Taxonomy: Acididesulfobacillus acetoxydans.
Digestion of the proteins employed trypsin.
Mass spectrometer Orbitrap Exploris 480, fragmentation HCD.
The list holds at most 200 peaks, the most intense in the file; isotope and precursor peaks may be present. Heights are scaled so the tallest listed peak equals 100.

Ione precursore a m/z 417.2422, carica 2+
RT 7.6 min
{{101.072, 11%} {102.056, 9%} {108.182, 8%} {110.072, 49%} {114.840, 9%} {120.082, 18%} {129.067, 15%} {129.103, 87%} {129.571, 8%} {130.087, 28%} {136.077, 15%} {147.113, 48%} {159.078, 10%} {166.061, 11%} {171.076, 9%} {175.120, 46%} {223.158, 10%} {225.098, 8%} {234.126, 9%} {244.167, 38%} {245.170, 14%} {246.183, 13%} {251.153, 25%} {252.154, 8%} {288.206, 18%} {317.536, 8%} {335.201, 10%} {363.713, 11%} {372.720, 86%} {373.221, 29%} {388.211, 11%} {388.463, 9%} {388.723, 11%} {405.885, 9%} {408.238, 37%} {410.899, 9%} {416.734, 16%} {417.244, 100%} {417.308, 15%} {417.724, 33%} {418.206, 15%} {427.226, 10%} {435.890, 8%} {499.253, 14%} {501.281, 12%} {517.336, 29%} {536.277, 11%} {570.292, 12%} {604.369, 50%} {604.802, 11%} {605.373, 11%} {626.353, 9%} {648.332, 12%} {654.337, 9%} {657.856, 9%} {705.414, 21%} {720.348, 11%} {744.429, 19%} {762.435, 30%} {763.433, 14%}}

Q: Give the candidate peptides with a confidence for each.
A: AGTSSLAVK
Reliability: 0.99

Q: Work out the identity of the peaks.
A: 101.072 -> a2, 129.067 -> b2, 129.103 -> y1-H2O, 130.087 -> y1-NH3, 147.113 -> y1, 159.078 -> internal-GT, 246.183 -> y2, 372.720 -> y8-H2O^2, 373.221 -> y8-H2O^2 13C, 408.238 -> precursor-H2O^2, 417.244 -> precursor^2, 499.253 -> b6-H2O, 517.336 -> y5, 570.292 -> b7-H2O, 604.369 -> y6, 605.373 -> y6 13C, 705.414 -> y7, 744.429 -> y8-H2O, 762.435 -> y8, 763.433 -> y8 13C

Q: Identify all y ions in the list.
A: y1, y2, y5, y6, y7 and y8.